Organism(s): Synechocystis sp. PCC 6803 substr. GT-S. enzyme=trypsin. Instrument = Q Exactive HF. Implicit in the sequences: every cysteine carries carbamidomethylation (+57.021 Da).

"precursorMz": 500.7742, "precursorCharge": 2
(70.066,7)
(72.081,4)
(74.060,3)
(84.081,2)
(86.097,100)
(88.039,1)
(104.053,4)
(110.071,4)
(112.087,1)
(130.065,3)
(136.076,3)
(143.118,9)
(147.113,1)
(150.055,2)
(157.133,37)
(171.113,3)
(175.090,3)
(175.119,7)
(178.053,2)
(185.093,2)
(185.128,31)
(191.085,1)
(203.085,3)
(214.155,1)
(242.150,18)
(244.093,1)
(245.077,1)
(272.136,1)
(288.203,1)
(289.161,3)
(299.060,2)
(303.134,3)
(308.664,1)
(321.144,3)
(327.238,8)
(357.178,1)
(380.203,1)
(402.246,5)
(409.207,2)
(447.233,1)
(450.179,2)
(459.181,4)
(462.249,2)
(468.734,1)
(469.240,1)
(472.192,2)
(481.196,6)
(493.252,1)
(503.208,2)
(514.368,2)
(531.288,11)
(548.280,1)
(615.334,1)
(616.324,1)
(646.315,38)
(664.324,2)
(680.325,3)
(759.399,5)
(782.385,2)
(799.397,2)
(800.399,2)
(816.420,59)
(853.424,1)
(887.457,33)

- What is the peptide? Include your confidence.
  IAGIDEINR [0.99]

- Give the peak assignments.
  86.097: imm(L/I)
88.039: imm(D)
112.087: imm(R-NH3)
143.118: int GI-CO
157.133: a2
171.113: int GI
175.119: y1
185.128: b2
214.155: a3
242.150: b3
245.077: int DE
272.136: y2-NH3
289.161: y2
357.178: int EIN
380.203: y6²⁺
402.246: y3
531.288: y4
646.315: y5
759.399: y6
799.397: y7-NH3
800.399: y7-NH3 isotope
816.420: y7
887.457: y8